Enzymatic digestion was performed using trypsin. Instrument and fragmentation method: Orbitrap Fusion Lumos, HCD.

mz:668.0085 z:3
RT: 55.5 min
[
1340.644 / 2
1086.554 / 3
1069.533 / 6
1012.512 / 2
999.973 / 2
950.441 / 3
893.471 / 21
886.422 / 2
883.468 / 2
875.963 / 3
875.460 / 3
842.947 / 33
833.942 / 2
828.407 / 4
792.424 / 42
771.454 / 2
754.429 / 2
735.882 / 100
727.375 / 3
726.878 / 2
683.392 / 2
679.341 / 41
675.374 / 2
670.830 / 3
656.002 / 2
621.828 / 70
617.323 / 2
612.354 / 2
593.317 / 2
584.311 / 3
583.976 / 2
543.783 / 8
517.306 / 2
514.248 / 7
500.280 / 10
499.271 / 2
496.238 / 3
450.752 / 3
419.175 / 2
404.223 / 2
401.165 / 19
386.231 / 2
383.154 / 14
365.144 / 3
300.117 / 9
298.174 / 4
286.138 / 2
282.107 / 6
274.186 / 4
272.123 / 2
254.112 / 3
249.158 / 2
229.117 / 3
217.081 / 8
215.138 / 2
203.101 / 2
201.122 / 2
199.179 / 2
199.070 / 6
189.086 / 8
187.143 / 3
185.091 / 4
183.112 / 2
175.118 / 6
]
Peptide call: DTTTIIDGVGEEAAIQGRVG
Assignment confidence: 0.90
Formula: C83H140N24O33
Calculated monoisotopic mass: 2001.0015 Da
Error: +1.1 ppm
Explained intensity: 83%
Cleavages seen: 10 of 19
Measured neutral mass: 2001.004 Da
Specificity: one end was not made by the enzyme
Residues whose order the peaks leave open: D1-T2, G10-E11, A13-G20
Fragment assignments:
| m/z | ion |
|---|---|
| 771.45 | y8 |
| 386.23 | y8(2+) |
| 450.75 | y9(2+) |
| 1086.55 | y11 |
| 543.78 | y11(2+) |
| 593.32 | y12(2+) |
| 621.83 | y13(2+) |
| 679.34 | y14(2+) |
| 735.88 | y15(2+) |
| 792.42 | y16(2+) |
| 842.95 | y17(2+) |
| 893.47 | y18(2+) |
| 217.08 | b2 |
| 419.18 | b4 |
| 612.35 | y6-NH3 |
| 683.39 | y7-NH3 |
| 754.43 | y8-NH3 |
| 883.47 | y9-NH3 |
| 1012.51 | y10-NH3 |
| 1069.53 | y11-NH3 |
| 584.31 | y12-H2O(2+) |
| 1340.64 | y14-NH3 |
| 670.83 | y14-NH3(2+) |
| 726.88 | y15-H2O(2+) |
| 727.38 | y15-NH3(2+) |
| 833.94 | y17-H2O(2+) |
| 199.07 | b2-H2O |
| 300.12 | b3-H2O |
| 401.17 | b4-H2O |
| 514.25 | b5-H2O |
| 189.09 | a2 |
| 185.09 | internal-TT-H2O |
| 187.14 | internal-TI-CO |
| 201.12 | internal-ID-CO |
| 203.10 | internal-TT |
| 215.14 | internal-TI |
| 229.12 | internal-ID |
| 272.12 | internal-DGV |
| 286.14 | internal-IDG |